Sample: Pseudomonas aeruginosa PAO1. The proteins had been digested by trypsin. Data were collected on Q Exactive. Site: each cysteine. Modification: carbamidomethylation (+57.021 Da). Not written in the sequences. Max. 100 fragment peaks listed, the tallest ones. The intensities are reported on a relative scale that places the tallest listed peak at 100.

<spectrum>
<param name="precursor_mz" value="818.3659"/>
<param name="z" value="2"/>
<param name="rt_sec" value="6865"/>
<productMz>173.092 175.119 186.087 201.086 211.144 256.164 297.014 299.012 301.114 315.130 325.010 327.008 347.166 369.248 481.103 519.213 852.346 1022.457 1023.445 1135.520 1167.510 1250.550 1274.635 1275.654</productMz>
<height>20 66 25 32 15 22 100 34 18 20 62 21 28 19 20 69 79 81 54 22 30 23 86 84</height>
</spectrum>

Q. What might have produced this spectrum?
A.
- AENADLGLAFDGDGDR - 99%

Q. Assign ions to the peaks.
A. y1 175.12, y3 347.17, y5 519.21, y8 852.35, y10 1022.46, y11 1135.52, y12 1250.55, b2 201.09, b3 315.13, a2 173.09, int(NA) 186.09, int(NAD) 301.11

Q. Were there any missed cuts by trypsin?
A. None were missed.

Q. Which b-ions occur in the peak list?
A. b2 and b3.

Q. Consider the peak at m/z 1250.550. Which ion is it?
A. m/z 1250.550 corresponds to y12, i.e. the last 12 residues (DLGLAFDGDGDR), charge 1+.